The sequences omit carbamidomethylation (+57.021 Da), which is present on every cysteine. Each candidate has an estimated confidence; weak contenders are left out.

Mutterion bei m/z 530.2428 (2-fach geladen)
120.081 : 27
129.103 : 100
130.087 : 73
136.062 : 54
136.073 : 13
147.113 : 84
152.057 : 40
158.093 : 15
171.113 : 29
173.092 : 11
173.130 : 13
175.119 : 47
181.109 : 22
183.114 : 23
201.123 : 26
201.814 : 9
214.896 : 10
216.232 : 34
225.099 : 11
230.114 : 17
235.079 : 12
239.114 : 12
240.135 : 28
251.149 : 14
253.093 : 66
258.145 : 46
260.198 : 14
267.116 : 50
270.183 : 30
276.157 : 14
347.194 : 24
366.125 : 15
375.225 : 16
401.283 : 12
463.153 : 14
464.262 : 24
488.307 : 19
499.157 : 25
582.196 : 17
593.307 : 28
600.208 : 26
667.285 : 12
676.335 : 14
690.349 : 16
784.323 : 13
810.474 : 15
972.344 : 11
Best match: HDMDTLAEK (prob. 0.99)
PTMs: none | Formula: C43H70N12O17S | Monoisotopic mass: 1058.4703 Da | Precursor mass error: +0.7 ppm | Cleavages seen: 6 of 8 | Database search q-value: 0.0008 | Source protein: DNA polymerase I (polA, B4EZ66) | Position in protein: 459-467 | Protein's organism: Proteus mirabilis | Measured neutral mass: 1058.471 Da
Peak labels:
120.081 : 27 (unassigned)
129.103 : 100 (y1-H2O)
130.087 : 73 (y1-NH3)
136.062 : 54 (unassigned)
136.073 : 13 (unassigned)
147.113 : 84 (y1)
152.057 : 40 (unassigned)
158.093 : 15 (unassigned)
171.113 : 29 (unassigned)
173.092 : 11 (unassigned)
173.130 : 13 (unassigned)
175.119 : 47 (unassigned)
181.109 : 22 (unassigned)
183.114 : 23 (unassigned)
201.123 : 26 (unassigned)
201.814 : 9 (unassigned)
214.896 : 10 (unassigned)
216.232 : 34 (unassigned)
225.099 : 11 (a2)
230.114 : 17 (unassigned)
235.079 : 12 (b2-H2O)
239.114 : 12 (unassigned)
240.135 : 28 (unassigned)
251.149 : 14 (unassigned)
253.093 : 66 (b2)
258.145 : 46 (y2-H2O)
260.198 : 14 (unassigned)
267.116 : 50 (unassigned)
270.183 : 30 (unassigned)
276.157 : 14 (y2)
347.194 : 24 (y3)
366.125 : 15 (b3-H2O)
375.225 : 16 (unassigned)
401.283 : 12 (unassigned)
463.153 : 14 (int DMDT)
464.262 : 24 (unassigned)
488.307 : 19 (unassigned)
499.157 : 25 (b4)
582.196 : 17 (b5-H2O)
593.307 : 28 (unassigned)
600.208 : 26 (b5)
667.285 : 12 (unassigned)
676.335 : 14 (unassigned)
690.349 : 16 (unassigned)
784.323 : 13 (b7)
810.474 : 15 (unassigned)
972.344 : 11 (unassigned)

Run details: Species in the dataset: Candida albicans and Proteus mirabilis HI4320. Conditions of this sample: strain: HI4320; medium: KBM cell culture medium; treatment: none (unconditioned medium); time: 5 h. Digestion was done with trypsin. Measurements were performed with Q Exactive HF as the instrument.